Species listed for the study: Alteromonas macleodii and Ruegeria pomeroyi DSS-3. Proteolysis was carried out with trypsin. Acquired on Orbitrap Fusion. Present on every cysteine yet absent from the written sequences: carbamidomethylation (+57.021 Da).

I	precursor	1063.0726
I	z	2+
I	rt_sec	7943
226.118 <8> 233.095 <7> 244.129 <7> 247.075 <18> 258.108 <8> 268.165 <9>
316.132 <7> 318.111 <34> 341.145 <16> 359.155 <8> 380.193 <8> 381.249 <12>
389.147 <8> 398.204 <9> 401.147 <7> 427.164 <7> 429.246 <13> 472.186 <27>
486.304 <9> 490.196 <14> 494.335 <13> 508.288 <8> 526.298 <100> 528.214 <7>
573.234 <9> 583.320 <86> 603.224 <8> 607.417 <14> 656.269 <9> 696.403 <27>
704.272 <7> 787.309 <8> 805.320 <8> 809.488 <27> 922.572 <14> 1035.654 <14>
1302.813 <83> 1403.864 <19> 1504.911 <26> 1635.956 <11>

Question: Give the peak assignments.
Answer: y(5) (429.246), y(6) +P (526.298), y(7) +G (583.320), y(8) +L (696.403), y(9) +L (809.488), y(10) +I (922.572), y(11) +L (1035.654), y(14) +PAV (1302.813), y(15) +T (1403.864), y(16) +T (1504.911), y(17) +M (1635.956), b(2) +MD (247.075), b(3) +A (318.111), b(4) +A (389.147), b(5) +T (490.196), b(5)-H2O (472.186), b(6)-H2O (603.224), b(7)-H2O (704.272), b(8)-H2O (805.320), internal PGA (226.118), internal TM (233.095), internal AAT (244.129), internal DAA (258.108), internal PAV (268.165), internal DAAT (359.155), internal PPGAG (380.193), internal PAVL (381.249), internal PAVLI (494.335), internal PAVLIL (607.417)

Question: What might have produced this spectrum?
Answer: {"MDAATMTTPAVLILLGPPGAGK": "very strong"}

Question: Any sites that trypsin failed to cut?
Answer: No missed sites.

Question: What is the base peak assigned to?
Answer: The ion observed at m/z 526.298 is y(6). It represents the last 6 residues (PPGAGK), charge 1+.